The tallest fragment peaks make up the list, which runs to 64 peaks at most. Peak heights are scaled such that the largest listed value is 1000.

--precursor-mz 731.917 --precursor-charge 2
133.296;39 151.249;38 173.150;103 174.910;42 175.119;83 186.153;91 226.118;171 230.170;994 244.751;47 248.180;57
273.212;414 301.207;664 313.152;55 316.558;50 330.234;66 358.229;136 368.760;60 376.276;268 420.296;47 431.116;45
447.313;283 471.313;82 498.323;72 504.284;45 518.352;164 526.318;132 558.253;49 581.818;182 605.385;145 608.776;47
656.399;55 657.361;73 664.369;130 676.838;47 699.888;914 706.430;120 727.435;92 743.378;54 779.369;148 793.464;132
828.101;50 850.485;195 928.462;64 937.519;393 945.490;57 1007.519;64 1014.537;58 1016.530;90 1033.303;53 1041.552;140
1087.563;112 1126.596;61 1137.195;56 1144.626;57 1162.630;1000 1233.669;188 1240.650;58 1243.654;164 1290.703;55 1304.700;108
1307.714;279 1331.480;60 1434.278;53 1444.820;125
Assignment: [TMT6plex]-APQSGSTSAAK[TMT6plex] [secure, 99%]
Chemical formula: C56[13C]8H109N15[15N]2O21 | Calculated mass: 1461.8193 Da | Intensity explained: 58% | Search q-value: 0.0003 | Residues whose order the peaks leave open: P2-Q3
Matched peaks:
133.296;39[unassigned] 151.249;38[unassigned] 173.150;103[unassigned] 174.910;42[unassigned] 175.119;83[unassigned] 186.153;91[unassigned] 226.118;171[PQ internal] 230.170;994[cleaved tag] 244.751;47[unassigned] 248.180;57[unassigned]
273.212;414[a1] 301.207;664[b1] 313.152;55[PQS internal] 316.558;50[unassigned] 330.234;66[unassigned] 358.229;136[unassigned] 368.760;60[unassigned] 376.276;268[y1] 420.296;47[unassigned] 431.116;45[unassigned]
447.313;283[y2] 471.313;82[unassigned] 498.323;72[a3] 504.284;45[unassigned] 518.352;164[y3] 526.318;132[b3] 558.253;49[PQSGST internal] 581.818;182[y10^2] 605.385;145[y4] 608.776;47[unassigned]
656.399;55[unassigned] 657.361;73[unassigned] 664.369;130[unassigned] 676.838;47[unassigned] 699.888;914[unassigned] 706.430;120[y5] 727.435;92[unassigned] 743.378;54[unassigned] 779.369;148[unassigned] 793.464;132[y6]
828.101;50[unassigned] 850.485;195[y7] 928.462;64[b8-17] 937.519;393[y8] 945.490;57[b8] 1007.519;64[unassigned] 1014.537;58[unassigned] 1016.530;90[b9] 1033.303;53[unassigned] 1041.552;140[unassigned]
1087.563;112[b10] 1126.596;61[unassigned] 1137.195;56[unassigned] 1144.626;57[y10-18] 1162.630;1000[y10] 1233.669;188[unassigned] 1240.650;58[unassigned] 1243.654;164[unassigned] 1290.703;55[unassigned] 1304.700;108[unassigned]
1307.714;279[unassigned] 1331.480;60[unassigned] 1434.278;53[unassigned] 1444.820;125[unassigned]

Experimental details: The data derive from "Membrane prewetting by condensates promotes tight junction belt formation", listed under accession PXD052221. The biological material was derived from Canis lupus familiaris. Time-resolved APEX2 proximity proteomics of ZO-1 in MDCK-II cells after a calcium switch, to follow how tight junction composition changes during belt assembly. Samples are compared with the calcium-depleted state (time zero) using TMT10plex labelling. Recorded for this sample: strain: MDCK-II. The enzyme used for digestion was trypsin. MS instrument: Orbitrap Fusion Lumos.